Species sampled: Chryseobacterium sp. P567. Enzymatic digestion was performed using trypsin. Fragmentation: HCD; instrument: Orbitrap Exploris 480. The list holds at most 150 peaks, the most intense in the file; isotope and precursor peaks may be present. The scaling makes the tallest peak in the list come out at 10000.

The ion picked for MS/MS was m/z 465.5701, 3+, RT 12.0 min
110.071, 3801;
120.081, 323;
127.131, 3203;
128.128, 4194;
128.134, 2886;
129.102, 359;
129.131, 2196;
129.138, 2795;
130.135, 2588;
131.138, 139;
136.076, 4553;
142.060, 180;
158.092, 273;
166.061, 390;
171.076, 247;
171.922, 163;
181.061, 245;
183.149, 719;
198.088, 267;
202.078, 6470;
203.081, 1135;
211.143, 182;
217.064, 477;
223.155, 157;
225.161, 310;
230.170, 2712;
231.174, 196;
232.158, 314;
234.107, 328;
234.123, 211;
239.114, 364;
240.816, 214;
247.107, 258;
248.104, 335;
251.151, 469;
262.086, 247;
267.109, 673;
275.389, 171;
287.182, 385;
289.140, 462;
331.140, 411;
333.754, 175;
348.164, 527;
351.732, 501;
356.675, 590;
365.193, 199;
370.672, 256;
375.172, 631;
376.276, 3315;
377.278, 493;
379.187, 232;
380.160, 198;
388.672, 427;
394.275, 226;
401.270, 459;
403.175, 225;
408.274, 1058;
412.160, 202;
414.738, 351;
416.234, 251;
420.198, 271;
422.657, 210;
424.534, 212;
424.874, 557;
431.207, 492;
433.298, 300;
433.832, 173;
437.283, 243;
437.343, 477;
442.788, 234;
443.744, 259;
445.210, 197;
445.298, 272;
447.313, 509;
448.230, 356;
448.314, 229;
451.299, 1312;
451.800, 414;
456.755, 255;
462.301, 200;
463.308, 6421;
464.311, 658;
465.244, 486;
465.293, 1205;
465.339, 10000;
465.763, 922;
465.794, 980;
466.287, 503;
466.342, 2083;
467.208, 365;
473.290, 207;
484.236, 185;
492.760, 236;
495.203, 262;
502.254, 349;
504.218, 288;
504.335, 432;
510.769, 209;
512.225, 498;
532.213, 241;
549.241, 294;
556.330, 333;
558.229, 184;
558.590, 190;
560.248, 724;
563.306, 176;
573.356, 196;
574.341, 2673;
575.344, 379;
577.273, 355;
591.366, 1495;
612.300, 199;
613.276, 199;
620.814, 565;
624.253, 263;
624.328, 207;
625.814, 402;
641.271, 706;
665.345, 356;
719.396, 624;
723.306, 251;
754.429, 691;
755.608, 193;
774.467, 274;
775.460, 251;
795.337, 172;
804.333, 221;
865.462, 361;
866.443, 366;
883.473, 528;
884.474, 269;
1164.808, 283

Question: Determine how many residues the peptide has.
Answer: 9 residues.

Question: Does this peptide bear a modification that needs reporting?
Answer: Yes. Modification(s): oxidation on M1 and a TMT 6/10/11-plex tag on K9.

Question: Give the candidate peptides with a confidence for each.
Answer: M[Oxidation]NLHEYQSK[TMT6plex] [99%]

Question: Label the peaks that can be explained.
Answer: 110.071 imm. H, 127.131 tag reporter, 128.128 tag reporter, 128.134 tag reporter, 129.131 tag reporter, 129.138 tag reporter, 130.135 tag reporter, 131.138 tag reporter, 136.076 imm. Y, 198.088 b2-CH4SO, 223.155 y2-H2O++, 230.170 tag ion, 231.174 tag ion isotope, 232.158 y2++, 239.114 internal HE-CO, 248.104 b4-NH3++, 251.151 internal LH, 262.086 b2, 267.109 internal HE, 287.182 y3-H2O++, 365.193 internal NLH, 375.172 b3, 376.276 y1, 377.278 y1 isotope, 445.298 y2-H2O, 448.230 b4-CH4SO, 463.308 y2, 464.311 y2 isotope, 484.236 a4, 495.203 b4-NH3, 502.254 y6-NH3++, 510.769 y6++, 512.225 b4, 558.229 internal HEYQ, 573.356 y3-H2O, 574.341 y3-NH3, 575.344 y3-NH3 isotope, 577.273 b5-CH4SO, 591.366 y3, 613.276 a5, 624.328 y8++, 641.271 b5, 754.429 y4, 804.333 b6, 865.462 y5-H2O, 866.443 y5-NH3, 883.473 y5, 884.474 y5 isotope

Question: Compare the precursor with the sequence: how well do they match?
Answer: Calculation gives m/z 465.5694, hence an error of +1.6 ppm.

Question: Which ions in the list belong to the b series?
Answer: b2, b3, b4, b5 and b6.

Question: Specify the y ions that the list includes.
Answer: y1, y2, y3, y4, y5, y6 and y8.

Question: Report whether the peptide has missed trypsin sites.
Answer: No site was missed.